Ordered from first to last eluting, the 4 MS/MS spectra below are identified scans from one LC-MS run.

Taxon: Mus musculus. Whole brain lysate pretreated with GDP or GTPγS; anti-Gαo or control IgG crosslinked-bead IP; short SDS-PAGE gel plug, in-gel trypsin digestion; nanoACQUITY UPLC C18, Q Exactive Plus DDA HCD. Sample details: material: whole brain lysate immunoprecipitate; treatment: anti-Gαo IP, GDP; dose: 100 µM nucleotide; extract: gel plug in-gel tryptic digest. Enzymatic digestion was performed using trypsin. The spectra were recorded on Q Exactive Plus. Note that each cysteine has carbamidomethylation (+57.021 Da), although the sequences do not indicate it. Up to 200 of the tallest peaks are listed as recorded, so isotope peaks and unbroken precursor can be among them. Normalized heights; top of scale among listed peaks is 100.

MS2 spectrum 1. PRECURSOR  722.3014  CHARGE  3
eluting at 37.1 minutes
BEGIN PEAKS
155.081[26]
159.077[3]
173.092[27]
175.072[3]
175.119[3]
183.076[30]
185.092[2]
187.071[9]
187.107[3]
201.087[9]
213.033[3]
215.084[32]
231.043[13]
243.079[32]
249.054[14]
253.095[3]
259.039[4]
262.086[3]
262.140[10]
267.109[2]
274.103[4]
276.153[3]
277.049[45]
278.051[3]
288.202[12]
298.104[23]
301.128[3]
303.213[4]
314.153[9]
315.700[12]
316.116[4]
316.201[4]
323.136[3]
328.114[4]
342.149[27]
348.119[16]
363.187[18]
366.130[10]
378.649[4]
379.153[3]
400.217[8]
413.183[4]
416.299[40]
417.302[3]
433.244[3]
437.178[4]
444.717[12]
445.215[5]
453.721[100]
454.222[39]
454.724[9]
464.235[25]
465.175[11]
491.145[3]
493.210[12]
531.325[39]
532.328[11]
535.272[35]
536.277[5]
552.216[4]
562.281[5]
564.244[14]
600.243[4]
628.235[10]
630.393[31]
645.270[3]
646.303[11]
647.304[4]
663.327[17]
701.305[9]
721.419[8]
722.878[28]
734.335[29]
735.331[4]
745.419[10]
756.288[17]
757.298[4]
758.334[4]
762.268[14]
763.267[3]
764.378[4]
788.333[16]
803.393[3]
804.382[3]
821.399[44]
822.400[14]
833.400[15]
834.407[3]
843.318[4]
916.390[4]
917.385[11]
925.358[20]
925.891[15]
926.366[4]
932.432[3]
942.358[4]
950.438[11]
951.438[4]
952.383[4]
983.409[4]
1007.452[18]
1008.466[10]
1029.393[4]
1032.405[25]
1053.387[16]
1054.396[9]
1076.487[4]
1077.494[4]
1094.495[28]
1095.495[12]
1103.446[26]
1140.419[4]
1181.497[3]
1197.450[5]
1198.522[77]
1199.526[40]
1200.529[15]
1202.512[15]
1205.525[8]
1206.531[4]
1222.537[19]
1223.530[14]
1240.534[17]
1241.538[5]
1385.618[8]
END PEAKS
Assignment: EADPDDHYQSGEGTQATTDK
Posterior probability: 0.99
Close rivals: -
Modifications: none
Fragment matches: 173.09 = a2, 183.08 = b2-18, 201.09 = b2, 262.14 = y2, 274.10 = internal SGE, 298.10 = b3-18, 316.12 = b3, 328.11 = internal DPD, 363.19 = y3, 464.24 = y4, 465.18 = internal PDDH, 535.27 = y5, 536.28 = y5 isotope, 628.24 = internal PDDHY, 646.30 = y6-17, 647.30 = y6-17 isotope, 663.33 = y6, 762.27 = b7-18, 763.27 = b7-18 isotope, 764.38 = y7, 803.39 = y8-18, 821.40 = y8, 822.40 = y8 isotope, 916.39 = y17-18^2, 932.43 = y9-18, 950.44 = y9, 951.44 = y9 isotope, 952.38 = b18^2, 1053.39 = b9-18, 1054.40 = b9-18 isotope, 1076.49 = y11-18, 1077.49 = y11-18 isotope, 1094.50 = y11, 1095.50 = y11 isotope, 1140.42 = b10-18, 1197.45 = b11-18, 1205.53 = y12-17, 1206.53 = y12-17 isotope, 1385.62 = y13

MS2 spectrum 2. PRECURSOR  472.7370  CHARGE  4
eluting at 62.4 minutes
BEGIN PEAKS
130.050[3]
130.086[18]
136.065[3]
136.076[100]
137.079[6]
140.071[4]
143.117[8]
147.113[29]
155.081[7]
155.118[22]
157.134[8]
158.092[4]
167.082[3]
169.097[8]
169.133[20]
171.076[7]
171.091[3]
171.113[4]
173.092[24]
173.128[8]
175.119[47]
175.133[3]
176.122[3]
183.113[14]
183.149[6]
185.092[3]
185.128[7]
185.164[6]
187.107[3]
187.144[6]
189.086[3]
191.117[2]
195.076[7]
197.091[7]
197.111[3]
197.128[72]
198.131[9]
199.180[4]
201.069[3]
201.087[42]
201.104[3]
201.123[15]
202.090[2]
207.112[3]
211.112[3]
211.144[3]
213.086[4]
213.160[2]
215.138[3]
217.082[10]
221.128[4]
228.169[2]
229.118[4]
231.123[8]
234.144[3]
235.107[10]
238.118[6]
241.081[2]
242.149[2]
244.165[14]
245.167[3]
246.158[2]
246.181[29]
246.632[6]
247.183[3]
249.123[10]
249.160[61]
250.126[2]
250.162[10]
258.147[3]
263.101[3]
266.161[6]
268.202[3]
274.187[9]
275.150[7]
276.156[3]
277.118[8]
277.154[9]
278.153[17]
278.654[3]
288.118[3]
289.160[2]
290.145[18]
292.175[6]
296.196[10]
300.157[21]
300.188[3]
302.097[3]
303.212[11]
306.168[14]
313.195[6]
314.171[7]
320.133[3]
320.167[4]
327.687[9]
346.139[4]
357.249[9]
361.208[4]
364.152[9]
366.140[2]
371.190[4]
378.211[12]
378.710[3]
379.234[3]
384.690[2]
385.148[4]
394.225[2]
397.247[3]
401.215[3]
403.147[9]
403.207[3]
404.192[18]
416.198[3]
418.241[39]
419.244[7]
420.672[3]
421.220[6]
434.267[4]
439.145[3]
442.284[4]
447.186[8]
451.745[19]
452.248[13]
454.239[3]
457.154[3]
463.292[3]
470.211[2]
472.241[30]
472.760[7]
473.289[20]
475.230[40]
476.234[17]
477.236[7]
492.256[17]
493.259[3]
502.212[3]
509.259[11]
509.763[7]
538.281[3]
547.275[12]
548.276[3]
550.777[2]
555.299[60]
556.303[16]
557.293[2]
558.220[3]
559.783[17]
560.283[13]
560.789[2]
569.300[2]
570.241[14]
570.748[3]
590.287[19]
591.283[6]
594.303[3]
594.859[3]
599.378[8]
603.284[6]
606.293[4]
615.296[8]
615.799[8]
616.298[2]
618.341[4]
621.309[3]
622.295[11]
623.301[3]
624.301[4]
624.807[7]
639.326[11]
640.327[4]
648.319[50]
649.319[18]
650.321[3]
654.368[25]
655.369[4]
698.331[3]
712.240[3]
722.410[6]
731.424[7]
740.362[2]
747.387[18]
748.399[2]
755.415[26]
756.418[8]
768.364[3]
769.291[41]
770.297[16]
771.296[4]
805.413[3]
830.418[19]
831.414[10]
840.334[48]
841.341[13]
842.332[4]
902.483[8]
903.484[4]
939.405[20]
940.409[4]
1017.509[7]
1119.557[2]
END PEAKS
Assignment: KHEVFETDFTVHKDR
Posterior probability: 0.99
Close rivals: -
Modifications: none
Fragment matches: 158.09 = y1-17, 175.12 = y1, 176.12 = y1 isotope, 266.16 = b2, 278.15 = y4^2, 278.65 = y4^2 isotope, 290.15 = y2, 327.69 = y5^2, 346.14 = internal TDF-18, 364.15 = internal TDF, 378.21 = y6^2, 378.71 = y6^2 isotope, 401.22 = y3-17, 418.24 = y3, 419.24 = y3 isotope, 451.75 = y7^2, 452.25 = y7^2 isotope, 477.24 = internal VFET, 509.26 = y8^2, 509.76 = y8^2 isotope, 550.78 = y9-18^2, 555.30 = y4, 556.30 = y4 isotope, 559.78 = y9^2, 560.28 = y9^2 isotope, 560.79 = y9^2 2nd isotope, 615.30 = y10-18^2, 615.80 = y10-18^2 isotope, 616.30 = y10-18^2 2nd isotope, 624.30 = y10^2, 654.37 = y5, 655.37 = y5 isotope, 755.42 = y6, 756.42 = y6 isotope, 902.48 = y7, 903.48 = y7 isotope, 1017.51 = y8

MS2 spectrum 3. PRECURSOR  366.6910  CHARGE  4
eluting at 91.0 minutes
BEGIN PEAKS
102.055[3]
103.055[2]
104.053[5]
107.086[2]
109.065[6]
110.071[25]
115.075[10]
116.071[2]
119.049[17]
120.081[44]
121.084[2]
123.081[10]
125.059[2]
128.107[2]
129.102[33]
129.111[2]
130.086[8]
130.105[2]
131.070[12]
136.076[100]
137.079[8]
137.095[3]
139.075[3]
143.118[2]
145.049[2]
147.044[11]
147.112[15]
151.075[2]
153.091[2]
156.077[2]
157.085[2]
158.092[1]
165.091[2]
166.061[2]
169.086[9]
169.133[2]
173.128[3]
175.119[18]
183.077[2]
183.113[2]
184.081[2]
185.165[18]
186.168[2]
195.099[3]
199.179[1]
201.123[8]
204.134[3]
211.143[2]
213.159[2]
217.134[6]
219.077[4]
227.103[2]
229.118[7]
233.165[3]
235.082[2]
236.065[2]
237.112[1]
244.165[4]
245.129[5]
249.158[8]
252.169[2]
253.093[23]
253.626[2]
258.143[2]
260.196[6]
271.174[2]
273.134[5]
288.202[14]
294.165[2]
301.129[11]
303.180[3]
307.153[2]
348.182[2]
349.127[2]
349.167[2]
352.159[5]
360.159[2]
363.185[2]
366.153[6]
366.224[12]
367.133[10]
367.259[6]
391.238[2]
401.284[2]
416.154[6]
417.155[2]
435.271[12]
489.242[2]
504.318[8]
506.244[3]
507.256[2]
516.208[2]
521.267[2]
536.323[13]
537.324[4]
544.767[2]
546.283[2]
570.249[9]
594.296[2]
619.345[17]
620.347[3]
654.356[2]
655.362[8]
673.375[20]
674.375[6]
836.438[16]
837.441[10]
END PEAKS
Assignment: YLVDHYHTFLR
Posterior probability: 0.99
Close rivals: -
Modifications: none
Fragment matches: 110.07 = immonium H, 120.08 = immonium F, 121.08 = immonium F isotope, 136.08 = immonium Y, 137.08 = immonium Y isotope, 158.09 = y1-17, 175.12 = y1, 185.17 = internal LV-28, 186.17 = internal LV-28 isotope, 213.16 = internal LV, 249.16 = a2, 253.09 = internal DH, 271.17 = y2-17, 273.13 = internal HY-28, 288.20 = y2, 301.13 = internal HY, 352.16 = internal VDH, 416.15 = internal DHY, 417.16 = internal DHY isotope, 435.27 = y3, 536.32 = y4, 537.32 = y4 isotope, 544.77 = y8^2, 594.30 = y9^2, 655.36 = y5-18, 673.38 = y5, 674.38 = y5 isotope, 836.44 = y6, 837.44 = y6 isotope

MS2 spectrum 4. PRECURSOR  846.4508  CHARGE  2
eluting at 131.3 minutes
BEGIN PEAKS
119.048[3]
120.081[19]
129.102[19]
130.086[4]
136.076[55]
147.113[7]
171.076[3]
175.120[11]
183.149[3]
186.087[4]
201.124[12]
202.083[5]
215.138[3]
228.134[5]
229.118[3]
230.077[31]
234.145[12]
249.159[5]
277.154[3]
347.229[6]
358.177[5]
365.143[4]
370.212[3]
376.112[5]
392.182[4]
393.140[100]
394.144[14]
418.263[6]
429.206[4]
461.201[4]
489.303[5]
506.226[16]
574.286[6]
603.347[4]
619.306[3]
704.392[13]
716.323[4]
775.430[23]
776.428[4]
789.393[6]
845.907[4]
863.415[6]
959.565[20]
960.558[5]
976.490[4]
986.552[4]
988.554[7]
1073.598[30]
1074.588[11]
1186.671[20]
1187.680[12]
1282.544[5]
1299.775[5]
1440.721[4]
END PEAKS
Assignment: NDYLLNLAATNAAISK
Posterior probability: 0.99
Close rivals: -
Modifications: none
Fragment matches: 129.10 = y1-18, 130.09 = y1-17, 136.08 = immonium Y, 147.11 = y1, 186.09 = internal NA, 201.12 = internal IS, 202.08 = a2, 228.13 = internal LN, 230.08 = b2, 234.15 = y2, 249.16 = internal YL-28, 277.15 = internal YL, 347.23 = y3, 365.14 = a3, 376.11 = b3-17, 392.18 = internal DYL, 393.14 = b3, 394.14 = b3 isotope, 418.26 = y4, 489.30 = y5, 506.23 = b4, 603.35 = y6, 619.31 = b5, 704.39 = y7, 716.32 = b6-17, 775.43 = y8, 776.43 = y8 isotope, 959.57 = y10, 1073.60 = y11, 1186.67 = y12, 1187.68 = y12 isotope, 1299.78 = y13